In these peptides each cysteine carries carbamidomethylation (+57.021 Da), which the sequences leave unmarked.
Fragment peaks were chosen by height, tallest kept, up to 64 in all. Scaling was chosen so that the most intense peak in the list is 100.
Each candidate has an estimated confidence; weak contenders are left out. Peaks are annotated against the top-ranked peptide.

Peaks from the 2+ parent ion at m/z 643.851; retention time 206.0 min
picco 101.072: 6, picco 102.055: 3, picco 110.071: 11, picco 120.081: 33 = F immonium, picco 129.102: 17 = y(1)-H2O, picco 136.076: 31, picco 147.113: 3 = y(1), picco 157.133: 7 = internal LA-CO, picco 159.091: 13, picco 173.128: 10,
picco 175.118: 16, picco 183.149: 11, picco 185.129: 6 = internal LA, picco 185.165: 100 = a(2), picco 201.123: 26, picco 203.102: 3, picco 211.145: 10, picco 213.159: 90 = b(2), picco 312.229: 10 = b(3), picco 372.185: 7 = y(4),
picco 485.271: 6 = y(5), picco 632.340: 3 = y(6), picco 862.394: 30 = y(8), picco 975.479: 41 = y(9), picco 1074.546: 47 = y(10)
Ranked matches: {"VLVIDDFLAN(-17.03)GK": 0.70, "another sequence or form": 0.30}
Measured neutral mass: 1285.687 Da

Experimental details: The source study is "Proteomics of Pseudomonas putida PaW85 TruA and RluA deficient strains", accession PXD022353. Taxon: Pseudomonas putida KT2440. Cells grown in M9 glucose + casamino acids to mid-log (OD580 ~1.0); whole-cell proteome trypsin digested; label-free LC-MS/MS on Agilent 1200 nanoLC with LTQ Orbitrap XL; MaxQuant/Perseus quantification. The protease used was trypsin. Run on LTQ Orbitrap XL.